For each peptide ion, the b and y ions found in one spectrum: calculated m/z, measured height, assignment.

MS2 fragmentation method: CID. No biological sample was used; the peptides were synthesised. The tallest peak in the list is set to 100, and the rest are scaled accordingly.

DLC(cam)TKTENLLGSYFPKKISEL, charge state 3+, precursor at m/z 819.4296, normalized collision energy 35
(348.18,4) [y3]
(389.15,13) [b3]
(407.76,15) [y7^2+]
(424.69,5) [b7^2+]
(461.26,4) [y4]
(481.29,20) [y8^2+]
(490.20,7) [b4]
(538.26,15) [b9^2+]
(562.82,7) [y9^2+]
(589.36,31) [y5]
(594.80,7) [b10^2+]
(606.34,18) [y10^2+]
(618.29,5) [b5]
(623.31,5) [b11^2+]
(634.85,33) [y11^2+]
(666.83,7) [b12^2+]
(691.39,20) [y12^2+]
(717.45,15) [y6]
(719.34,11) [b6]
(747.93,9) [y13^2+]
(748.36,18) [b13^2+]
(804.95,20) [y14^2+]
(848.38,11) [b7]
(869.47,18) [y15^2+]
(870.42,5) [b15^2+]
(920.00,100) [y16^2+]
(961.57,56) [y8]
(962.42,51) [b8]
(984.05,55) [y17^2+]
(998.51,24) [b17^2+]
(1034.57,89) [y18^2+]
(1055.06,51) [b18^2+]
(1075.51,35) [b9]
(1098.57,22) [b19^2+]
(1114.59,44) [y19^2+]
(1124.64,18) [y9]
(1163.09,5) [b20^2+]
(1171.13,9) [y20^2+]
(1188.59,11) [b10]
(1211.67,15) [y10]
(1245.61,4) [b11]
(1268.69,49) [y11]
(1332.65,7) [b12]
(1381.77,7) [y12]
(1495.71,5) [b13]
(1642.78,4) [b14]

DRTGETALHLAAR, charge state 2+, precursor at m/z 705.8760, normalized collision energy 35
(272.14,4) [b2]
(317.19,2) [y3]
(430.20,4) [b4]
(491.24,11) [b9^2+]
(519.79,1) [y10^2+]
(547.78,7) [b10^2+]
(559.25,9) [b5]
(567.34,7) [y5]
(570.31,2) [y11^2+]
(583.30,7) [b11^2+]
(618.82,8) [b12^2+]
(648.36,100) [y12^2+]
(660.29,2) [b6]
(680.42,7) [y6]
(731.33,2) [b7]
(751.46,5) [y7]
(844.42,10) [b8]
(852.51,18) [y8]
(981.47,5) [b9]
(1038.57,6) [y10]
(1094.56,3) [b10]
(1139.62,12) [y11]
(1165.60,2) [b11]
(1236.63,8) [b12]

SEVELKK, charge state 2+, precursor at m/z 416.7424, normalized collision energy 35
(147.11,6) [y1]
(217.08,50) [b2]
(275.21,3) [y2]
(308.71,9) [y5^2+]
(316.15,8) [b3]
(373.23,3) [y6^2+]
(388.29,19) [y3]
(445.19,7) [b4]
(517.33,29) [y4]
(558.28,8) [b5]
(616.40,100) [y5]
(686.37,1) [b6]
(745.45,2) [y6]

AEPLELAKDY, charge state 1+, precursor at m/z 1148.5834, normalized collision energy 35
(411.22,4) [b4]
(425.20,15) [y3]
(496.24,20) [y4]
(540.27,11) [b5]
(609.32,16) [y5]
(653.35,33) [b6]
(724.39,69) [b7]
(738.37,10) [y6]
(851.45,1) [y7]
(852.48,10) [b8]
(948.50,100) [y8]
(967.51,97) [b9]

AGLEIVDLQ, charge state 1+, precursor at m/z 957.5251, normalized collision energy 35
(371.19,2) [b4]
(474.26,3) [y4]
(484.28,7) [b5]
(583.34,19) [b6]
(587.34,2) [y5]
(698.37,25) [b7]
(811.46,100) [b8]
(886.49,2) [y8]

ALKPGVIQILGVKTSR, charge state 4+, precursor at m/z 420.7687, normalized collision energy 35
(157.12,7) [b3^2+]
(185.13,6) [b2]
(283.69,4) [b6^2+]
(324.20,5) [y6^2+]
(334.54,7) [y9^3+]
(340.23,11) [b7^2+]
(363.20,1) [y3]
(372.24,39) [y10^3+]
(380.74,8) [y7^2+]
(404.26,8) [b8^2+]
(437.28,21) [y8^2+]
(456.62,10) [y13^3+]
(467.30,2) [b5]
(499.32,100) [y14^3+]
(501.31,68) [y9^2+]
(517.34,2) [b10^2+]
(537.01,11) [y15^3+]
(557.85,23) [y10^2+]
(566.37,40) [b6]
(679.45,4) [b7]
(684.42,5) [y13^2+]

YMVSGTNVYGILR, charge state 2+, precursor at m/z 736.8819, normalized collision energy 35
(288.20,12) [y2]
(295.11,30) [b2]
(394.18,13) [b3]
(401.29,3) [y3]
(458.31,28) [y4]
(481.21,7) [b4]
(538.23,3) [b5]
(540.30,5) [y10^2+]
(589.83,46) [y11^2+]
(621.37,57) [y5]
(639.28,4) [b6]
(655.35,7) [y12^2+]
(720.44,16) [y6]
(753.32,3) [b7]
(834.48,33) [y7]
(852.39,17) [b8]
(935.53,20) [y8]
(992.55,48) [y9]
(1015.46,11) [b9]
(1072.48,2) [b10]
(1079.58,100) [y10]
(1178.65,50) [y11]
(1185.56,14) [b11]
(1298.64,6) [b12]

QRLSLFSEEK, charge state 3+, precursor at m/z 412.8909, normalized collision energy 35
(147.11,2) [y1]
(199.63,1) [b3^2+]
(243.15,6) [b4^2+]
(246.62,9) [y4^2+]
(276.16,34) [y2]
(299.69,29) [b5^2+]
(320.15,85) [y5^2+]
(373.22,35) [b6^2+]
(376.69,14) [y6^2+]
(398.25,5) [b3]
(405.20,8) [y3]
(476.75,1) [y8^2+]
(481.26,6) [b8^2+]
(485.28,25) [b4]
(492.23,100) [y4]
(545.78,4) [b9^2+]
(554.80,3) [y9^2+]
(598.37,57) [b5]
(639.30,68) [y5]
(745.44,4) [b6]
(752.38,4) [y6]

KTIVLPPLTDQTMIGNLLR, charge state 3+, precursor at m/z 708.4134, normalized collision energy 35
(288.20,13) [y2]
(326.72,2) [b6^2+]
(343.23,5) [b3]
(375.25,1) [b7^2+]
(401.29,8) [y3]
(408.74,6) [y7^2+]
(442.30,11) [b4]
(459.27,5) [y8^2+]
(482.32,5) [b9^2+]
(515.33,25) [y4]
(523.29,3) [y9^2+]
(539.83,5) [b10^2+]
(555.39,82) [b5]
(572.35,91) [y5]
(580.81,5) [y10^2+]
(603.86,12) [b11^2+]
(631.33,9) [y11^2+]
(652.44,16) [b6]
(654.38,43) [b12^2+]
(685.44,56) [y6]
(687.87,27) [y12^2+]
(719.90,23) [b13^2+]
(736.40,5) [y13^2+]
(749.49,6) [b7]
(776.44,72) [b14^2+]
(784.93,100) [y14^2+]
(804.96,25) [b15^2+]
(816.48,31) [y7]
(841.47,12) [y15^2+]
(861.98,10) [b16^2+]
(862.58,16) [b8]
(891.00,4) [y16^2+]
(917.52,24) [y8]
(918.52,48) [b17^2+]
(947.55,2) [y17^2+]
(963.62,6) [b9]
(975.06,38) [b18^2+]
(998.07,15) [y18^2+]
(1045.58,4) [y9]
(1078.65,4) [b10]
(1160.61,1) [y10]
(1206.71,2) [b11]
(1261.66,1) [y11]
(1307.76,2) [b12]

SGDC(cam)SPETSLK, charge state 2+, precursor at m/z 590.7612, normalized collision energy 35
(260.09,18) [b3]
(347.23,10) [y3]
(381.21,4) [y7^2+]
(420.12,14) [b4]
(448.28,13) [y4]
(507.15,23) [b5]
(518.73,26) [y9^2+]
(547.25,7) [y10^2+]
(577.32,3) [y5]
(674.37,100) [y6]
(733.25,5) [b7]
(761.40,76) [y7]
(834.29,7) [b8]
(921.33,31) [b9]
(1034.41,6) [b10]
(1036.46,6) [y9]

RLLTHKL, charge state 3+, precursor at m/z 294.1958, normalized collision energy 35
(132.10,3) [y1]
(199.13,12) [y3^2+]
(242.67,8) [b4^2+]
(249.66,19) [y4^2+]
(260.20,11) [y2]
(270.19,64) [b2]
(306.20,3) [y5^2+]
(311.20,6) [b5^2+]
(362.74,3) [y6^2+]
(375.24,100) [b6^2+]
(383.28,45) [b3]
(397.26,41) [y3]
(484.32,5) [b4]
(498.30,17) [y4]
(621.38,2) [b5]

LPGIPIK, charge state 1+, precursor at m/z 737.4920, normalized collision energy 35
(211.14,2) [b2]
(260.20,2) [y2]
(268.17,7) [b3]
(357.25,100) [y3]
(381.25,15) [b4]
(470.33,10) [y4]
(478.30,7) [b5]
(527.36,27) [y5]
(591.39,21) [b6]
(624.41,17) [y6]

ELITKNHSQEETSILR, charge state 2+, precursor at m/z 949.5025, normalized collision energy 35
(457.27,5) [b4]
(488.32,5) [y4]
(585.36,2) [b5]
(589.37,18) [y5]
(600.30,2) [y10^2+]
(657.33,5) [y11^2+]
(699.40,8) [b6]
(718.41,18) [y6]
(721.37,12) [y12^2+]
(771.90,55) [y13^2+]
(828.44,27) [y14^2+]
(836.46,12) [b7]
(847.45,12) [y7]
(884.98,65) [y15^2+]
(923.49,12) [b8]
(975.51,15) [y8]
(1051.55,5) [b9]
(1062.54,60) [y9]
(1180.60,10) [b10]
(1199.60,70) [y10]
(1309.64,10) [b11]
(1313.64,100) [y11]
(1441.74,12) [y12]
(1542.79,10) [y13]
(1610.80,5) [b14]
(1723.89,8) [b15]

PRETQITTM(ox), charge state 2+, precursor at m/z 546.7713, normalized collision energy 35
(166.05,18) [y1]
(254.16,3) [b2]
(267.10,41) [y2]
(306.66,1) [b5^2+]
(363.20,2) [b6^2+]
(368.15,35) [y3]
(383.20,2) [b3]
(413.72,3) [b7^2+]
(464.25,10) [b8^2+]
(481.23,18) [y4]
(484.25,7) [b4]
(609.29,3) [y5]
(612.31,29) [b5]
(725.39,100) [b6]
(826.44,41) [b7]
(839.38,2) [y7]
(927.49,33) [b8]